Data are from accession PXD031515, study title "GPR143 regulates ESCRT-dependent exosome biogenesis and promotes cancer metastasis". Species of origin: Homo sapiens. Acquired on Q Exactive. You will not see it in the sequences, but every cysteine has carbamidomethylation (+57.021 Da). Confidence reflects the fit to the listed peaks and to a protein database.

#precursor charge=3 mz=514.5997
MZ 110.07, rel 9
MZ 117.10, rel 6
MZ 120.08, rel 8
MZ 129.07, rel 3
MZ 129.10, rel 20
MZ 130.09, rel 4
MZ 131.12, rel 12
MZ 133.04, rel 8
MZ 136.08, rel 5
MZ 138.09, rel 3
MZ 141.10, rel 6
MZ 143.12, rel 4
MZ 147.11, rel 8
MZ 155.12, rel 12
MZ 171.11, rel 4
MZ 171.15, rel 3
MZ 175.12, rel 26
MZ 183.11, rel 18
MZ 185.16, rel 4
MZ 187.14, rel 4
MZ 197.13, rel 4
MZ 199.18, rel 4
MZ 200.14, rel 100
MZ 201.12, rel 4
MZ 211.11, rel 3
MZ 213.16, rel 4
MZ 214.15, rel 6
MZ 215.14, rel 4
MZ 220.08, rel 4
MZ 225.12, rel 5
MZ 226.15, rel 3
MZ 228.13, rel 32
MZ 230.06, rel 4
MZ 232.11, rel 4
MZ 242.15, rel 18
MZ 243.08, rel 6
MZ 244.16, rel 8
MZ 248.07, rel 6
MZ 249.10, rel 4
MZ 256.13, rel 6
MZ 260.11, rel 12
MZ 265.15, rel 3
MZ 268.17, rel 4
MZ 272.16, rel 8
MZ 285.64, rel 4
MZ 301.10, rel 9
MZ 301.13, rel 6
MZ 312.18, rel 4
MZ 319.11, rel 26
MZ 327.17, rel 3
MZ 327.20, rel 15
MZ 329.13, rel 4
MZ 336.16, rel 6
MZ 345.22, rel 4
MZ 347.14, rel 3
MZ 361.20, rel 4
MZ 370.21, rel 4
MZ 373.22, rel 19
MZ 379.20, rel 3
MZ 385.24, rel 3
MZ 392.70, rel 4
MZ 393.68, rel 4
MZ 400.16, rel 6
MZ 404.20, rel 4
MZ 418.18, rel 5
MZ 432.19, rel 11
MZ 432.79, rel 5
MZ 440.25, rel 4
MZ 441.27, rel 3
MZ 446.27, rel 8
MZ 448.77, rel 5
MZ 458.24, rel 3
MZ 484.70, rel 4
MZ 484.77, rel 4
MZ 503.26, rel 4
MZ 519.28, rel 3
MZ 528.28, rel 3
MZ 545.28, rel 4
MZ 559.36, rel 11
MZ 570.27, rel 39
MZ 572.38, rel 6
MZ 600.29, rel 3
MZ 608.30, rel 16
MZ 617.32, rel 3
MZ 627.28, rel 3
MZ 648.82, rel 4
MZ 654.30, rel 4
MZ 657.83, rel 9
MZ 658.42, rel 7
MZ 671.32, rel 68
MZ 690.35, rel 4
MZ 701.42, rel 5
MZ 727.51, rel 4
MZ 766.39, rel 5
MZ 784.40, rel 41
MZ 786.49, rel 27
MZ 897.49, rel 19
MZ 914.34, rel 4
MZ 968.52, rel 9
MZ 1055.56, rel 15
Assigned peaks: 110.07 is Imm-H | 133.04 is Imm-C(cam) | 175.12 is y1 | 185.16 is int(LV-CO) | 187.14 is int(LT-CO) | 197.13 is int(LT-H2O) | 200.14 is a2 | 211.11 is b2-NH3 | 213.16 is int(LV) | 215.14 is int(LT) | 220.08 is int(CS-CO) | 228.13 is b2 | 230.06 is int(CS-H2O) | 232.11 is int(VC-CO) | 248.07 is int(CS) | 260.11 is int(VC) | 272.16 is int(SAL) | 285.64 is y5++ | 301.10 is int(CSA-H2O) | 312.18 is y2 | 319.11 is int(CSA) | 327.20 is b3 | 329.13 is int(VCS-H2O) | 336.16 is y6++ | 347.14 is int(VCS) | 385.24 is int(SALL) | 392.70 is y7++ | 418.18 is int(VCSA) | 432.19 is int(CSAL) | 440.25 is y8-H2O++ | 484.77 is y9++ | 519.28 is y10-H2O++ | 528.28 is y10++ | 570.27 is y5 | 608.30 is y11++ | 627.28 is b6-H2O | 648.82 is y12-H2O++ | 654.30 is y6-NH3 | 657.83 is y12++ | 671.32 is y6 | 766.39 is y7-H2O | 784.40 is y7 | 897.49 is y8 | 968.52 is y9 | 1055.56 is y10
Hits:
1) NLVCSALLTGSNHR [99%]
Mods: only the fixed ones
Elemental formula: C63H108N22O21S
Theoretical neutral mass: 1540.7780 Da
Error: -0.5 ppm
Share of listed intensity explained: 62%